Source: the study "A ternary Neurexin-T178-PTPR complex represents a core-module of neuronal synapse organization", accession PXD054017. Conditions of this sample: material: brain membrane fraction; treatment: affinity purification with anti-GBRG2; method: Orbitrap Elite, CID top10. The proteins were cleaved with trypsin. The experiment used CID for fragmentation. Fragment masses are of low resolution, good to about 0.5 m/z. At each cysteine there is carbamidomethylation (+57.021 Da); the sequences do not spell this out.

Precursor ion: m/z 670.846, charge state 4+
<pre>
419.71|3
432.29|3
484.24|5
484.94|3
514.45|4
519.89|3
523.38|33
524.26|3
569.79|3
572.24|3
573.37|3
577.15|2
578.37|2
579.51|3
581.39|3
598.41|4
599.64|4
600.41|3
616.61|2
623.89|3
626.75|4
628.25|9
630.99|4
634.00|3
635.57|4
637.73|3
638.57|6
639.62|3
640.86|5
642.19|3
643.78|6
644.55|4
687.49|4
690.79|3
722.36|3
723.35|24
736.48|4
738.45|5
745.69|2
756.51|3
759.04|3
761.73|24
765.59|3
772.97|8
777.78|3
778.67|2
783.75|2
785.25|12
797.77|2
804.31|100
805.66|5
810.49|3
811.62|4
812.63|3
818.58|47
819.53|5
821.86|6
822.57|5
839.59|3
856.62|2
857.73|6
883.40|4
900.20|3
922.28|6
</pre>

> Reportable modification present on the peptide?
Negative.

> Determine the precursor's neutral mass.
The expression (m/z − 1.00728) × 4 evaluates to 2679.355 Da.

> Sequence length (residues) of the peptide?
Peptide length = 26 residues.

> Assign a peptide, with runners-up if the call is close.
RGGGVGADPAEALRPACPPDYTLALR
Confidence: confident, 99%
Competing matches: none found

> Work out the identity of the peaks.
523.38 is y9++, 736.48 is y6, 785.25 is y22+++, 804.31 is y23+++, 818.58 is b17++

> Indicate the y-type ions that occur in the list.
y6, y9, y22 and y23.

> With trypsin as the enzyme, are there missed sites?
The count is 1, after R1.

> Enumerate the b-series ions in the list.
b17.